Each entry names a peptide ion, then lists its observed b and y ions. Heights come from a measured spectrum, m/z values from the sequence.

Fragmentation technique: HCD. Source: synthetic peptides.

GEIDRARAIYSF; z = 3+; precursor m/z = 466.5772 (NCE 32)
166.086 ... 100 (y1)
187.071 ... 9 (b2)
253.118 ... 24 (y2)
399.714 ... 30 (b7++)
435.233 ... 35 (b8++)
491.775 ... 61 (b9++)
492.275 ... 28 (y8++)
549.788 ... 3 (y9++)
571.283 ... 3 (b5)
573.307 ... 69 (b10++)
606.330 ... 20 (y10++)
616.823 ... 58 (b11++)
982.543 ... 5 (b9)

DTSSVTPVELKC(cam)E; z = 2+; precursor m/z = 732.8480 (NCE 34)
148.060 ... 21 (y1)
217.082 ... 81 (b2)
304.114 ... 7 (b3)
308.091 ... 68 (y2)
391.146 ... 15 (b4)
436.186 ... 99 (y3)
437.721 ... 21 (y7++)
488.244 ... 11 (y8++)
490.214 ... 8 (b5)
549.270 ... 43 (y4)
591.262 ... 17 (b6)
678.313 ... 30 (y5)
777.381 ... 8 (y6)
874.434 ... 100 (y7)
975.482 ... 54 (y8)
1074.550 ... 9 (y9)
1161.582 ... 6 (y10)
1248.614 ... 5 (y11)

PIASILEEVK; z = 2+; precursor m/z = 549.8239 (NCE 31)
147.113 ... 7 (y1)
211.144 ... 29 (b2)
246.181 ... 7 (y2)
282.181 ... 10 (b3)
369.213 ... 5 (b4)
375.224 ... 3 (y3)
482.297 ... 2 (b5)
504.266 ... 5 (y4)
617.350 ... 9 (y5)
730.435 ... 6 (y6)
817.467 ... 20 (y7)
853.467 ... 4 (b8)
888.504 ... 100 (y8)
1001.588 ... 21 (y9)

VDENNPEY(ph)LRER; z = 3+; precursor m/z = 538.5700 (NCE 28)
175.119 ... 3 (y1)
215.103 ... 15 (b2)
304.162 ... 1 (y2)
344.145 ... 2 (b3)
408.692 ... 2 (y5++)
460.263 ... 1 (y3)
473.213 ... 2 (y6++)
521.740 ... 54 (y7++)
572.231 ... 2 (b5)
573.347 ... 2 (y4)
578.761 ... 18 (y8++)
635.782 ... 25 (y9++)
700.304 ... 33 (y10++)
757.817 ... 100 (y11++)
816.376 ... 4 (y5)
945.419 ... 3 (y6)
1042.472 ... 10 (y7)

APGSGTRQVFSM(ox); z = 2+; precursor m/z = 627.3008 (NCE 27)
166.053 ... 31 (y1)
169.097 ... 11 (b2)
226.119 ... 5 (b3)
253.085 ... 52 (y2)
313.151 ... 5 (b4)
370.172 ... 1 (b5)
378.193 ... 1 (b8++)
400.154 ... 22 (y3)
427.728 ... 6 (b9++)
499.222 ... 2 (y4)
501.262 ... 8 (b10++)
543.256 ... 3 (y10++)
544.778 ... 8 (b11++)
591.782 ... 100 (y11++)
755.379 ... 5 (b8)
854.448 ... 25 (b9)
884.429 ... 3 (y7)
941.451 ... 11 (y8)
1001.516 ... 33 (b10)
1028.483 ... 7 (y9)
1085.504 ... 29 (y10)
1088.548 ... 13 (b11)
1182.557 ... 2 (y11)

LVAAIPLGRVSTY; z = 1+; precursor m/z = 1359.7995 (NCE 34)
182.081 ... 9 (y1)
213.160 ... 26 (b2)
283.129 ... 12 (y2)
284.197 ... 69 (b3)
355.234 ... 100 (b4)
370.161 ... 2 (y3)
468.318 ... 17 (b5)
565.371 ... 10 (b6)
625.330 ... 7 (y5)
678.455 ... 2 (b7)
682.352 ... 10 (y6)
891.577 ... 24 (b9)
892.489 ... 35 (y8)
990.646 ... 3 (b10)
1005.573 ... 6 (y9)
1076.610 ... 5 (y10)
1077.678 ... 4 (b11)
1147.647 ... 5 (y11)
1178.726 ... 12 (b12)
1246.715 ... 2 (y12)

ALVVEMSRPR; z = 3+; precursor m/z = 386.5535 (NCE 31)
175.119 ... 42 (y1)
185.128 ... 21 (b2)
272.172 ... 13 (y2)
323.676 ... 12 (y5++)
388.198 ... 19 (y6++)
437.732 ... 66 (y7++)
487.266 ... 100 (y8++)
515.305 ... 4 (y4)
543.808 ... 4 (y9++)
646.345 ... 6 (y5)
775.388 ... 11 (y6)

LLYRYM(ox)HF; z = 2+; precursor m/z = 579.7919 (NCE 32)
166.086 ... 14 (y1)
227.175 ... 24 (b2)
303.145 ... 64 (y2)
466.708 ... 24 (y6++)
497.252 ... 18 (b7++)
523.250 ... 15 (y7++)
546.340 ... 23 (b4)
709.403 ... 27 (b5)
856.439 ... 100 (b6)
932.408 ... 77 (y6)
993.497 ... 19 (b7)
1045.492 ... 22 (y7)

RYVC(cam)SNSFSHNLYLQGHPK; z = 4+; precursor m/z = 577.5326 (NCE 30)
147.113 ... 4 (y1)
244.166 ... 64 (y2)
283.656 ... 4 (y5++)
290.139 ... 7 (b4++)
320.172 ... 12 (b2)
340.198 ... 11 (y6++)
381.224 ... 9 (y3)
419.240 ... 53 (b3)
434.193 ... 13 (b7++)
438.246 ... 44 (y4)
451.532 ... 3 (b11+++)
566.305 ... 64 (y5)
579.271 ... 33 (b4)
603.823 ... 15 (y10++)
619.772 ... 17 (b10++)
647.339 ... 25 (y11++)
666.303 ... 19 (b5)
676.794 ... 100 (b11++)
679.389 ... 63 (y6)
720.873 ... 22 (y12++)
733.336 ... 95 (b12++)
764.389 ... 35 (y13++)
780.346 ... 17 (b6)
814.867 ... 36 (b13++)
821.410 ... 15 (y14++)
842.452 ... 21 (y7)
864.926 ... 7 (y15++)
867.378 ... 10 (b7)
871.409 ... 3 (b14++)
955.536 ... 4 (y8)
1069.579 ... 10 (y9)

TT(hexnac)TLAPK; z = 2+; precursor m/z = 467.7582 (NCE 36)
147.113 ... 14 (y1)
244.166 ... 100 (y2)
315.203 ... 32 (y3)
417.234 ... 11 (y6++)
428.287 ... 7 (y4)
529.334 ... 10 (y5)

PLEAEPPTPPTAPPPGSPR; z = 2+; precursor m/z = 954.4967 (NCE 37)
175.119 ... 5 (y1)
211.144 ... 35 (b2)
272.172 ... 6 (y2)
340.187 ... 42 (b3)
411.224 ... 26 (b4)
488.764 ... 4 (y10++)
537.291 ... 61 (y11++)
540.266 ... 15 (b5)
610.331 ... 12 (y6)
684.867 ... 69 (y14++)
707.383 ... 70 (y7)
778.421 ... 14 (y8)
976.521 ... 24 (y10)
1073.574 ... 75 (y11)
1174.621 ... 10 (y12)
1271.674 ... 35 (y13)
1368.727 ... 100 (y14)
1568.807 ... 4 (y16)